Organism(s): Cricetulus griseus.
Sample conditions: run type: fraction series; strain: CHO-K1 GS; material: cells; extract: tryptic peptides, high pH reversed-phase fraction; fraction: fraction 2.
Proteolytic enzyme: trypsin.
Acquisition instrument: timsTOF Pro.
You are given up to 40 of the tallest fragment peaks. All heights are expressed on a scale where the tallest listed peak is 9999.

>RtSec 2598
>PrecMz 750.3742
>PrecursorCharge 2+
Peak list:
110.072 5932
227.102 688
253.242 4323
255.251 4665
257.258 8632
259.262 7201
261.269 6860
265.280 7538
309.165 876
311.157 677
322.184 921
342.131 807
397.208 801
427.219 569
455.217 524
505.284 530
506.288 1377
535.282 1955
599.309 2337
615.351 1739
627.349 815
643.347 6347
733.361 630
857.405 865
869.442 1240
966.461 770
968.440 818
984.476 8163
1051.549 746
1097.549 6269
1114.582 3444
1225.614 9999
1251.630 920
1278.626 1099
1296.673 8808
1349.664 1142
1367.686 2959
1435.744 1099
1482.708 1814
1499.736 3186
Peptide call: (+304.21)-SNHPEDLQAAN (near certain)
Monoisotopic mass: 1498.7337 Da
Mass error: +0.1 ppm
Matched intensity: 44%
Bond coverage: 7 of 10
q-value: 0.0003
Precursor neutral mass: 1498.734 Da
Cleavage: one end was not made by the enzyme
Order not fixed by the main ion series: S1-N2, P4-E5
Ions assigned: 110.07 (immonium H) | 227.10 (int(PE)) | 342.13 (int(PED)) | 506.29 (b2) | 615.35 (a3) | 643.35 (b3) | 857.41 (y8) | 869.44 (b5) | 966.46 (b6-18) | 984.48 (b6) | 1097.55 (b7) | 1225.61 (b8) | 1278.63 (b9-18) | 1349.66 (b10-18) | 1367.69 (b10) | 1499.74 (prec)